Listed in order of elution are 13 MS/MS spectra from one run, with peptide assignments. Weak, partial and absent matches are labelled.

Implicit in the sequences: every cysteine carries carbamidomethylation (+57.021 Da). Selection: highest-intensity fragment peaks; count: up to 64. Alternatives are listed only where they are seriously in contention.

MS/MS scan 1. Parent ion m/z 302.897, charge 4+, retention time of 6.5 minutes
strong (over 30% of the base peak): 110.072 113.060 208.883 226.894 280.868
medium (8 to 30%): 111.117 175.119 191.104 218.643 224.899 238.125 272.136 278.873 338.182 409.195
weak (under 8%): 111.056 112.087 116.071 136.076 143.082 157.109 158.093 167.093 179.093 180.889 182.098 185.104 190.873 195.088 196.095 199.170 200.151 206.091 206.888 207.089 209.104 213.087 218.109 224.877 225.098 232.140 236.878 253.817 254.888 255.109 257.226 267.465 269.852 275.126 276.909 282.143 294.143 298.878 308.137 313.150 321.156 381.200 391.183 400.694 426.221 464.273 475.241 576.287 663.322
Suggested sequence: RDHHSTHYR
ID confidence: 99%
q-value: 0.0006
Peak labels: H immonium at 110.072 | y2 at 338.182 | b2 at 272.136 | y1 at 175.119 | b3 at 409.195 | y3++ at 238.125 | Y immonium at 136.076 | y3 at 475.241 | b3-H2O++ at 196.095 | b3-H2O at 391.183 | y5 at 663.322 | R-NH3 immonium at 112.087 | y6+++ at 267.465 | y1-NH3 at 158.093 | a3 at 381.200 | y4 at 576.287 | y7+++ at 313.150 | y1-H2O at 157.109 | y2-NH3 at 321.156 | y6++ at 400.694 | b2-NH3 at 255.109

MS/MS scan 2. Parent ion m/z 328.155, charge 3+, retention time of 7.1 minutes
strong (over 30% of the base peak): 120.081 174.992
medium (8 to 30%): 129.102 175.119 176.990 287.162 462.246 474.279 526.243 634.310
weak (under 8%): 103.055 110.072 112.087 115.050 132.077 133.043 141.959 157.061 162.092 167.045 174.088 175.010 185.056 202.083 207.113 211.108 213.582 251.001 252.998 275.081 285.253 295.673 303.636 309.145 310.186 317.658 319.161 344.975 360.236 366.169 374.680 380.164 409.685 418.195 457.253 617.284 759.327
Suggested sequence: FSNCNGKR
ID confidence: 99%
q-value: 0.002
Peak labels: F immonium at 120.081 | y5 at 634.310 | y1 at 175.119 | y4 at 474.279 | y3 at 360.236 | C(cam) immonium at 133.043 | internal-SN at 202.083 | y7++ at 418.195 | y6++ at 374.680 | a2 at 207.113 | y5++ at 317.658 | y5-NH3 at 617.284 | y6-NH3++ at 366.169 | y7-NH3++ at 409.685 | y4-NH3 at 457.253 | y5-NH3++ at 309.145 | internal-NC at 275.081 | R-NH3 immonium at 112.087 | internal-SN-CO at 174.088

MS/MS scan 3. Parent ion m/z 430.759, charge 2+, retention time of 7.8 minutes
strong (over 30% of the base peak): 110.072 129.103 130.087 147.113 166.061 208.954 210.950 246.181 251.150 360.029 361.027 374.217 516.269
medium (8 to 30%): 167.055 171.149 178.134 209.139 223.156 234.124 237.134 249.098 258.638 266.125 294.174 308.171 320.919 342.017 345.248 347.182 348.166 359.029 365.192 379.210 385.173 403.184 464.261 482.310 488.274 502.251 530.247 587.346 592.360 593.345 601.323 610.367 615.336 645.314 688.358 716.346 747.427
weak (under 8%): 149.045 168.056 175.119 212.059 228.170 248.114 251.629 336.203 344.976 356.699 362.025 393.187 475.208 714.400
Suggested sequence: LHQHVVK
ID confidence: 99%
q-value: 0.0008
Peak labels: y1-H2O at 129.103 | y1 at 147.113 | y6++ at 374.217 | b2 at 251.150 | y1-NH3 at 130.087 | H immonium at 110.072 | b4 at 516.269 | y2 at 246.181 | internal-HQ at 266.125 | y5 at 610.367 | internal-QHV at 365.192 | a2 at 223.156 | y5-NH3 at 593.345 | b5 at 615.336 | b5++ at 308.171 | b3 at 379.210 | internal-HQHV at 502.251 | y4 at 482.310 | y6 at 747.427 | internal-HQH at 403.184 | internal-HV at 237.134 | a4 at 488.274 | b4++ at 258.638 | y3 at 345.248 | internal-HV-CO at 209.139 | internal-QHVV at 464.261 | b6 at 714.400 | y2-H2O at 228.170 | internal-HVV at 336.203

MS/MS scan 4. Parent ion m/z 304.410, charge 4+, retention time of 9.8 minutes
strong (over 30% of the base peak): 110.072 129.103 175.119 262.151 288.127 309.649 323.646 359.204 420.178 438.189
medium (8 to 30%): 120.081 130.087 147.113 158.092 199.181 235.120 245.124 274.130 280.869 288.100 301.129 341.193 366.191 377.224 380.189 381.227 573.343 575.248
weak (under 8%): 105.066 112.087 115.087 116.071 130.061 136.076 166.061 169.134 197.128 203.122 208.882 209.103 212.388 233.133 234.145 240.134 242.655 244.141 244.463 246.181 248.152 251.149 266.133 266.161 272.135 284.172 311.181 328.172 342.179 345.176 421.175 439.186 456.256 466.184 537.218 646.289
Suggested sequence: HYHHALPPSR
ID confidence: 99%
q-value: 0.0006
Peak labels: H immonium at 110.072 | b5++ at 323.646 | b4++ at 288.127 | y3 at 359.204 | y2 at 262.151 | y1 at 175.119 | b3-H2O at 420.178 | b3 at 438.189 | y3-H2O at 341.193 | b6++ at 380.189 | b2 at 301.129 | b4 at 575.248 | y1-NH3 at 158.092 | y2-NH3 at 245.124 | y3-NH3 at 342.179 | R-NH3 immonium at 112.087 | b5 at 646.289 | Y immonium at 136.076 | y4 at 456.256 | y2-H2O at 244.141 | internal-HA at 209.103

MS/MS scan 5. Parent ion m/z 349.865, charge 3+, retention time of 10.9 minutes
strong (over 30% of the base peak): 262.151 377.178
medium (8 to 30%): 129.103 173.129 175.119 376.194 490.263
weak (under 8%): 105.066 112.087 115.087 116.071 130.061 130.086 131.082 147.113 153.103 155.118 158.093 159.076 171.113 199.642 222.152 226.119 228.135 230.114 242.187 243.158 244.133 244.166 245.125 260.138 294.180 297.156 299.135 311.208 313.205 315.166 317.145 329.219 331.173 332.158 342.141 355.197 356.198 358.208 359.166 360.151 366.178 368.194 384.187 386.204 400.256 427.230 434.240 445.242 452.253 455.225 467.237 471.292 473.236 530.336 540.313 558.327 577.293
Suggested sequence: LKSATGSEVR
ID confidence: 90%
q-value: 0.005
Peak labels: y1 at 175.119 | y4 at 490.263 | y1-NH3 at 158.093 | b6 at 558.327 | b6-H2O at 540.313 | y4-NH3 at 473.236 | b2 at 242.187 | y3-NH3 at 386.204 | R-NH3 immonium at 112.087 | b3 at 329.219 | b4 at 400.256 | b3-H2O at 311.208

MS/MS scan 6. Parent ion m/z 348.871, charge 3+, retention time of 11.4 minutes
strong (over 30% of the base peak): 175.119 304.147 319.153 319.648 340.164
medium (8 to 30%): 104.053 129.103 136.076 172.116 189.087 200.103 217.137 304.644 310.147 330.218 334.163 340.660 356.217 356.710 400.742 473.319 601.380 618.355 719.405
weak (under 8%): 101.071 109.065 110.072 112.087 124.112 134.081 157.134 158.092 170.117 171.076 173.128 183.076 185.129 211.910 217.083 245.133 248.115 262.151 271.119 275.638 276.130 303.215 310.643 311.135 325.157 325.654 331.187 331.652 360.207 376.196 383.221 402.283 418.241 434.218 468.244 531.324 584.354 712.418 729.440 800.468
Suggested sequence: MLAQQAVKR
ID confidence: 99%
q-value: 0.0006
Peak labels: y1 at 175.119 | a2 at 217.137 | y5 at 601.380 | M immonium at 104.053 | y4 at 473.319 | y6-NH3++ at 356.710 | y7++ at 400.742 | y6 at 729.440 | Q immonium at 101.071 | y3 at 402.283 | y2 at 303.215 | y7 at 800.468 | y6-NH3 at 712.418 | y5-NH3 at 584.354 | R-NH3 immonium at 112.087 | y1-NH3 at 158.092 | b2 at 245.133

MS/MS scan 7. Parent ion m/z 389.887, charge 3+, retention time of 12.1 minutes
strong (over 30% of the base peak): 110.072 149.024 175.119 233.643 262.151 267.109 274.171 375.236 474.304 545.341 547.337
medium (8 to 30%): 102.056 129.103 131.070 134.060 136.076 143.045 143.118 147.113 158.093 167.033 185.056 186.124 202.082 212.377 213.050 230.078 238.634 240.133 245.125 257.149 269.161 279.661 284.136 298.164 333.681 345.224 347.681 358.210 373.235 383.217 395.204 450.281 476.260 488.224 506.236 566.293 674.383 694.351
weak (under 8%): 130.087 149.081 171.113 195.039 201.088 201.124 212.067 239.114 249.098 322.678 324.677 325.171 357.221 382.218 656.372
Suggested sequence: HEKVEAVLSR
ID confidence: 99%
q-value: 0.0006
Peak labels: y3 at 375.236 | y1 at 175.119 | H immonium at 110.072 | y5 at 545.341 | y4 at 474.304 | y2 at 262.151 | b2 at 267.109 | b4-H2O++ at 238.634 | y2-NH3 at 245.125 | y6 at 674.383 | internal-AV-CO at 143.118 | b3 at 395.204 | b4-H2O at 476.260 | y1-NH3 at 158.093 | b6++ at 347.681 | y3-NH3 at 358.210 | E immonium at 102.056 | b2++ at 134.060 | b6 at 694.351 | a2 at 239.114 | internal-LS at 201.124 | y6-H2O at 656.372 | y3-H2O at 357.221 | b2-H2O at 249.098 | internal-AV at 171.113 | internal-EA at 201.088

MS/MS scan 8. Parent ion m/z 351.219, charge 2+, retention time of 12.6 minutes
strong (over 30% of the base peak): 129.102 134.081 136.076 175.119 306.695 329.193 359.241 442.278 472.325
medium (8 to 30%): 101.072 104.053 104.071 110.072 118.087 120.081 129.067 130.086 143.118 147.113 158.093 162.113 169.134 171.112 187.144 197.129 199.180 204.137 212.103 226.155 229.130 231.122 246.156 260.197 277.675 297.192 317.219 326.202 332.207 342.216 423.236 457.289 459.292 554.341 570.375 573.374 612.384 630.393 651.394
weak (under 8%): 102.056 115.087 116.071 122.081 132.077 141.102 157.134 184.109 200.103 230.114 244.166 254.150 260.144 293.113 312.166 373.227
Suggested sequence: AGTIIAR
ID confidence: 99%
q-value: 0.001
Peak labels: y3 at 359.241 | y1 at 175.119 | y6-H2O++ at 306.695 | y4 at 472.325 | y2 at 246.156 | y5 at 573.374 | y6 at 630.393 | b2 at 129.067 | a2 at 101.072 | precursor-H2O++ at 342.216 | y6-H2O at 612.384 | y1-NH3 at 158.093 | y2-NH3 at 229.130 | b3-H2O at 212.103 | b3 at 230.114

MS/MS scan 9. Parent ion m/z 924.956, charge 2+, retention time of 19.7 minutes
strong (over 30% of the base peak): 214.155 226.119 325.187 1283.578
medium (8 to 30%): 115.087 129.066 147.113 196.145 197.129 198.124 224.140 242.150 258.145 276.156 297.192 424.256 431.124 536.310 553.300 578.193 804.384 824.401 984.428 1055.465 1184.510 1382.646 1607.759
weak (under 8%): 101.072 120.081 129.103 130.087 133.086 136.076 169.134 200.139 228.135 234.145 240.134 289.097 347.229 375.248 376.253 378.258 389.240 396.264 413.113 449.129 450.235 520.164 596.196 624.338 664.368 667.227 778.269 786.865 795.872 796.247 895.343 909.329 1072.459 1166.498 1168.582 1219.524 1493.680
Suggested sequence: QIPQVVEACCQFIEK
ID confidence: 99%
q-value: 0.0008
Peak labels: internal-PQ at 226.119 | a2 at 214.155 | internal-PQV at 325.187 | y10 at 1283.578 | y9 at 1184.510 | y11 at 1382.646 | y8 at 1055.465 | y13 at 1607.759 | internal-PQVV at 424.256 | y7 at 984.428 | y13++ at 804.384 | b2 at 242.150 | internal-PQ-CO at 198.124 | b2-H2O at 224.140 | y2 at 276.156 | y1 at 147.113 | y2-H2O at 258.145 | y4 at 536.310 | y6 at 824.401 | internal-PQVVE at 553.300 | y1-H2O at 129.103 | y3 at 389.240 | F immonium at 120.081 | internal-PQVVEA at 624.338 | y1-NH3 at 130.087 | b4-NH3 at 450.235 | a1 at 101.072 | internal-CQ at 289.097 | internal-CCQ at 449.129 | y5 at 664.368 | y9-H2O at 1166.498 | y13-NH3++ at 795.872 | internal-QV-CO at 200.139 | internal-CCQF at 596.196 | y12-NH3 at 1493.680 | internal-QV at 228.135 | internal-ACCQ at 520.164

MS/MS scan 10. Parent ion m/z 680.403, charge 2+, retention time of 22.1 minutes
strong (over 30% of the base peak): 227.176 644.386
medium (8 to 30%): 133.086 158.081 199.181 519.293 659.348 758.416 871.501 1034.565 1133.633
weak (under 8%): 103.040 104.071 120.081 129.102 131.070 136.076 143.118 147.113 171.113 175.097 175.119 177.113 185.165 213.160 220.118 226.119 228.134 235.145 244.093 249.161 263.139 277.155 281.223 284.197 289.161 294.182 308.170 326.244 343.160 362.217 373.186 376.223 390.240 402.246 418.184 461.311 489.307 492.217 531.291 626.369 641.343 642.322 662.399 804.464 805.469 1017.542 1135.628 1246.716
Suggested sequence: ILVYLVQEINR
ID confidence: 99%
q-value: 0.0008
Peak labels: b2 at 227.176 | a2 at 199.181 | y8 at 1034.565 | y6 at 758.416 | y7 at 871.501 | y9 at 1133.633 | y5 at 659.348 | b3 at 326.244 | internal-LVY at 376.223 | internal-VY at 263.139 | internal-VY-CO at 235.145 | Y immonium at 136.076 | y1 at 175.119 | y4 at 531.291 | internal-YL at 277.155 | y3 at 402.246 | internal-LV at 213.160 | y2 at 289.161 | y5-NH3 at 642.322 | internal-YL-CO at 249.161 | b4 at 489.307 | internal-LV-CO at 185.165 | y10 at 1246.716 | a4 at 461.311 | y5-H2O at 641.343 | y8-NH3 at 1017.542 | internal-VQ at 228.134

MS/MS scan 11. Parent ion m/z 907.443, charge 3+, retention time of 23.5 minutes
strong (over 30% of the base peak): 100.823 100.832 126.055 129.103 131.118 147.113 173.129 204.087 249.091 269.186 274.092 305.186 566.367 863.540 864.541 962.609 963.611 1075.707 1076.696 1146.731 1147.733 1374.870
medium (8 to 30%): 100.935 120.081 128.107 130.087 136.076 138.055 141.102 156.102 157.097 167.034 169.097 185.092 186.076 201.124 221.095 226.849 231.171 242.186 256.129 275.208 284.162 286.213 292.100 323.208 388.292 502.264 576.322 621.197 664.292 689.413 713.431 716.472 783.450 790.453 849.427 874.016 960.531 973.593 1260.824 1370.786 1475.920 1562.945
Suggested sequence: unassigned

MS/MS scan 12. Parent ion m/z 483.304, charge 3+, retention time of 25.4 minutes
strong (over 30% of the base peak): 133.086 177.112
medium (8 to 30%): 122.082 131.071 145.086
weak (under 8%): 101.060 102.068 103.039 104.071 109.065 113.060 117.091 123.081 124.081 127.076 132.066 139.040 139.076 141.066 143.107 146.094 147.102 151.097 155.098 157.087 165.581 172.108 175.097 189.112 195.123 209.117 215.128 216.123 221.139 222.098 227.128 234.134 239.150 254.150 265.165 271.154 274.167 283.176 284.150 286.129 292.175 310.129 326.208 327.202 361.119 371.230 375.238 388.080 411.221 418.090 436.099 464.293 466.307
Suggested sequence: unidentified

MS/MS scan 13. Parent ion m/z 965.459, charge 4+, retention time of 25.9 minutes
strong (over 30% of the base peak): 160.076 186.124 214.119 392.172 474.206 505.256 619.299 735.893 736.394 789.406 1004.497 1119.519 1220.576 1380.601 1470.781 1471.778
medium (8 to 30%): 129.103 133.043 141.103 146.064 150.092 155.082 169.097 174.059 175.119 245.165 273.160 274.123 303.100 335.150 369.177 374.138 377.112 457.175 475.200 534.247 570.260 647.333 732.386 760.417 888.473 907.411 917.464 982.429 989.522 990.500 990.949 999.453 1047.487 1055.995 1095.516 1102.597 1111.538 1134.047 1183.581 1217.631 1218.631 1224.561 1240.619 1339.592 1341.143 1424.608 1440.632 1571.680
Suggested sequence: (ac)-MEATLEQHLEDTMKNPSIVGVLCTDSQGLNLGCR
ID confidence: 99%
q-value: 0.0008
Peak labels: y7 at 789.406 | y3 at 392.172 | y5 at 619.299 | y9 at 1004.497 | y12 at 1380.601 | y11 at 1220.576 | y4 at 505.256 | y10 at 1119.519 | y1 at 175.119 | b2 at 303.100 | y8 at 917.464 | C(cam) immonium at 133.043 | y6 at 732.386 | b20++ at 1134.047 | b4-H2O at 457.175 | b1 at 174.059 | b5-H2O at 570.260 | b18++ at 1055.995 | b3 at 374.138 | y2 at 335.150 | b13 at 1571.680 | b21++ at 1183.581 | b10 at 1224.561 | b11 at 1339.592 | b17++ at 999.453 | b15++ at 907.411 | b18-NH3++ at 1047.487 | b17-NH3++ at 990.949 | internal-CTD at 377.112 | b9 at 1095.516 | b12 at 1440.632 | internal-LC at 274.123 | b8 at 982.429 | a1 at 146.064

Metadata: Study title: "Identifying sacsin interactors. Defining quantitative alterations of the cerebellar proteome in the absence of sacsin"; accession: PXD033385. Organisms in this study: Homo sapiens and Mus musculus. Recorded for this sample: strain: SH-SY5Y; material: SH-SY5Y cells differentiated into neurons; genotype: SACS knockout; treatment: anti-sacsin immunoprecipitation; extract: sacsin immunoprecipitation eluate; method: Q Exactive HF. The peptides come from proteins digested with trypsin. Fragmented by HCD.